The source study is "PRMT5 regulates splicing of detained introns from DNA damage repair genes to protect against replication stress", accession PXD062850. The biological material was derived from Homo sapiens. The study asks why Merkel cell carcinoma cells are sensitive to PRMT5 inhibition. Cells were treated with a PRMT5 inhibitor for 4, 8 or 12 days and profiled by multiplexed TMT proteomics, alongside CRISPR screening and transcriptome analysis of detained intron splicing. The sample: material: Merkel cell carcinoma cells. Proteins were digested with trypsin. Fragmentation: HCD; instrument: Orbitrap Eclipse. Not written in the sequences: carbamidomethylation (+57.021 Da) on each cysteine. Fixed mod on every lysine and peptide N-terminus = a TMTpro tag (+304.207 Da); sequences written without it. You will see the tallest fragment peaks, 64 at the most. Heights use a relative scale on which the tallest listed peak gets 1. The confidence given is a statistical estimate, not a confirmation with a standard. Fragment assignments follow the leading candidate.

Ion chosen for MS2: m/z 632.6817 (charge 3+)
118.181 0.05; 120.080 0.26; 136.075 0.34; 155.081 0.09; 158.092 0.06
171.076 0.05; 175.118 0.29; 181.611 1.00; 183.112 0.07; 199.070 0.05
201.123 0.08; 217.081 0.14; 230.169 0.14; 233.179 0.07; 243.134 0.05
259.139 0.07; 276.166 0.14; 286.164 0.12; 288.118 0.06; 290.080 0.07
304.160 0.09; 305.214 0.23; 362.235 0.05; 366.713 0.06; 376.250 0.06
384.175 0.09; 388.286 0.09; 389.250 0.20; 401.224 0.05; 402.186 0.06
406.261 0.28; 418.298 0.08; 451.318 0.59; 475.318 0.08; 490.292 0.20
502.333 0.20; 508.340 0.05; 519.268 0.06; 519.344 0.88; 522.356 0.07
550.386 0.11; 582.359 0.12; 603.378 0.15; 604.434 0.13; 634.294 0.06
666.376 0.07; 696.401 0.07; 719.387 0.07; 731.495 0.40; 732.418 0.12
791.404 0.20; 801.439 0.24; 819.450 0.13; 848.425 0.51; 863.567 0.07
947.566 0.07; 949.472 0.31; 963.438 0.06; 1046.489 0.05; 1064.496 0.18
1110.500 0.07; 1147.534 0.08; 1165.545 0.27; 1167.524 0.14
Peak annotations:
y1-NH3 158.09
y1 175.12
internal VT-H2O 183.11
internal TD-H2O 199.07
internal VT 201.12
internal TD 217.08
internal EI 243.13
y2-NH3 259.14
y2 276.17
internal CE 290.08
whole tag 305.21
y3 389.25
b1 406.26
y4 502.33
b2 519.34
a3 604.43
b4 731.50
y6 791.40
y7 848.43
b6 947.57
y8 949.47
y9-H2O 1046.49
y9 1064.50
y10-H2O 1147.53
y10 1165.55
ID: TLLVTDTGCEILTR
Assignment confidence: confident, 99%
Mods: only the fixed ones; Chemical formula: C75[13C]7H143N19[15N]2O27S; Monoisotopic mass: 1895.0359 Da; Precursor error: -6.6 ppm; Backbone bonds with an ion: 11 of 13; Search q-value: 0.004; Taxon: Homo sapiens